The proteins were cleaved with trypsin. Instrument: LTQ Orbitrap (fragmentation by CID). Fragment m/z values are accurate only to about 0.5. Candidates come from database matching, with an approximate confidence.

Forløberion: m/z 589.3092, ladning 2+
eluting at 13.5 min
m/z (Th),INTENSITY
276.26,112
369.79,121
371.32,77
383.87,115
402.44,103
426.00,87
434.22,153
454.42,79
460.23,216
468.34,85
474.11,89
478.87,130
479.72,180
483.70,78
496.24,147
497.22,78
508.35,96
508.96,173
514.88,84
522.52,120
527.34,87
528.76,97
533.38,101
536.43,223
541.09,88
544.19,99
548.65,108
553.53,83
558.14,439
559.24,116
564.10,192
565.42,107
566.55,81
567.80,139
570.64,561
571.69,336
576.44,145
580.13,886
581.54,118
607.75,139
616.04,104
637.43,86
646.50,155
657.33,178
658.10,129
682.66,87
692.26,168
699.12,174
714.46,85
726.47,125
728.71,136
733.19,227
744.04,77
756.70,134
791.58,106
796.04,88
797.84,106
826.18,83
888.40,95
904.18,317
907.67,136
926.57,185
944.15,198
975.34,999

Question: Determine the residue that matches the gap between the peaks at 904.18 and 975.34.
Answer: A residue mass of 71.04, that of alanine (A), matches the observed gap of 71.16.

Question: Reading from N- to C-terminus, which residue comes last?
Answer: Lysine, written K.

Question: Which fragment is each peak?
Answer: 434.22 (y4) | 733.19 (y7 +SIV) | 904.18 (y9 +GN) | 975.34 (y10 +A) | 744.04 (b8) | 944.15 (b10 +AE) | 580.13 (p-H2O²⁺)

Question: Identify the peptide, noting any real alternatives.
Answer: TTAGNSIVAESK [99%]